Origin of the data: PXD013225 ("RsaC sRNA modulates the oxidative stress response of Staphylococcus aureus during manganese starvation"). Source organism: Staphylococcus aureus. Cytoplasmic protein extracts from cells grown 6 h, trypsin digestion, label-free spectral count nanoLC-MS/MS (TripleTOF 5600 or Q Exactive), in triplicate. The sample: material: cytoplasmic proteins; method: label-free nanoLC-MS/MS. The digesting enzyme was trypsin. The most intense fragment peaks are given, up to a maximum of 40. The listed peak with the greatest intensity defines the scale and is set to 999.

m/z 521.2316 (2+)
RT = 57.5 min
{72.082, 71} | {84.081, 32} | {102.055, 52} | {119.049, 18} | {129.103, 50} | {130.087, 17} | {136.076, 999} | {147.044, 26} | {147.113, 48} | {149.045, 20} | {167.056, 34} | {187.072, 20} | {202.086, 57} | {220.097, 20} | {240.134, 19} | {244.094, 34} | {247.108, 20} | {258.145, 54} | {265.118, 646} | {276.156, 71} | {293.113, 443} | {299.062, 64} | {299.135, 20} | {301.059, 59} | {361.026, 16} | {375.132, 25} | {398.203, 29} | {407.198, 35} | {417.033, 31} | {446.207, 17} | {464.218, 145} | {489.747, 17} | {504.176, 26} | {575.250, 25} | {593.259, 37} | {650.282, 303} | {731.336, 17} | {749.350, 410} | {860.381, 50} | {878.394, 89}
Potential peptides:
1. YEVGEGMEK, probability 99%
PTMs: none | Formula: C44H68N10O17S | Calculated mass: 1040.4485 Da | Cleavages seen: 8 of 8 | Observed mass: 1040.449 Da
Fragment assignments: 72.082 (Imm-V), 84.081 (Imm-K-17), 102.055 (Imm-E), 129.103 (y(1)-18), 130.087 (y(1)-17), 136.076 (Imm-Y), 147.113 (y(1)), 187.072 (int. GE), 244.094 (int. GEG), 258.145 (y(2)-18), 265.118 (a(2)), 276.156 (y(2)), 293.113 (b(2)), 375.132 (int. GEGM), 407.198 (y(3)), 446.207 (y(4)-18), 464.218 (y(4)), 575.250 (y(5)-18), 593.259 (y(5)), 650.282 (y(6)), 731.336 (y(7)-18), 749.350 (y(7)), 860.381 (y(8)-18), 878.394 (y(8))